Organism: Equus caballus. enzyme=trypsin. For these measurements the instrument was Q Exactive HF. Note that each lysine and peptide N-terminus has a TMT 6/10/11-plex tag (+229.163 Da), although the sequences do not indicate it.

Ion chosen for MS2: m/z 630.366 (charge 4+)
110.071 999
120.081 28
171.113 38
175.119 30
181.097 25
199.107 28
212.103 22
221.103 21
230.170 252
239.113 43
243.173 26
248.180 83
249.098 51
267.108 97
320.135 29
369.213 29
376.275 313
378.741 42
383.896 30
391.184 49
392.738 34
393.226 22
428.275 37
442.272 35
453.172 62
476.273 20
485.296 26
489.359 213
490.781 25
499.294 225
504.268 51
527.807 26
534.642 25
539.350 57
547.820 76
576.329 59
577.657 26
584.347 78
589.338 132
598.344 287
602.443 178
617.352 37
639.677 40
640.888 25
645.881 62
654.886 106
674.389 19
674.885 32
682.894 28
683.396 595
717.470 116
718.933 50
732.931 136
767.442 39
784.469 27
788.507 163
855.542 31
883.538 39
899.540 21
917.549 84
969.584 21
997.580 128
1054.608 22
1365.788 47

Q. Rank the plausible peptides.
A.
- VRAPMVNPTLGVHEADLLK - very strong

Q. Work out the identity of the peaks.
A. immonium H (110.071); internal LG (171.113); internal PT-H2O (181.097); internal PT (199.107); internal NP (212.103); whole tag (230.170); internal HE-CO (239.113); b2²⁺ (243.173); internal HE-H2O (249.098); internal HE (267.108); internal PTLG (369.213); y1 (376.275); b5²⁺ (392.738); b6²⁺ (442.272); internal HEAD (453.172); y2 (489.359); b7-NH3²⁺ (490.781); b7²⁺ (499.294); y7²⁺ (527.807); b13³⁺ (534.642); b3-NH3 (539.350); b8²⁺ (547.820); b14³⁺ (577.657); b9-H2O²⁺ (589.338); b9²⁺ (598.344); y3 (602.443); b16³⁺ (639.677); b10-H2O²⁺ (645.881); b10²⁺ (654.886); b11-H2O²⁺ (674.389); b11-NH3²⁺ (674.885); b11²⁺ (683.396); y4 (717.470); b12²⁺ (732.931); b5-NH3 (767.442); b5 (784.469); y5 (788.507); a6 (855.542); b6 (883.538); y6-H2O (899.540); y6 (917.549); a7 (969.584); b7 (997.580); y7 (1054.608); b11 (1365.788)

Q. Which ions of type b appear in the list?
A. b2, b5, b6, b7, b8, b9, b10, b11, b12, b13, b14 and b16.

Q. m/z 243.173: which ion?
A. It is b2²⁺ at m/z 243.173: the first 2 residues (VR), charge 2+.

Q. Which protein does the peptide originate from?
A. NAD(P) transhydrogenase, mitochondrial (NNT, A0A3Q2HMT7), residues 130 to 148.

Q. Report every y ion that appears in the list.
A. y1, y2, y3, y4, y5, y6 and y7.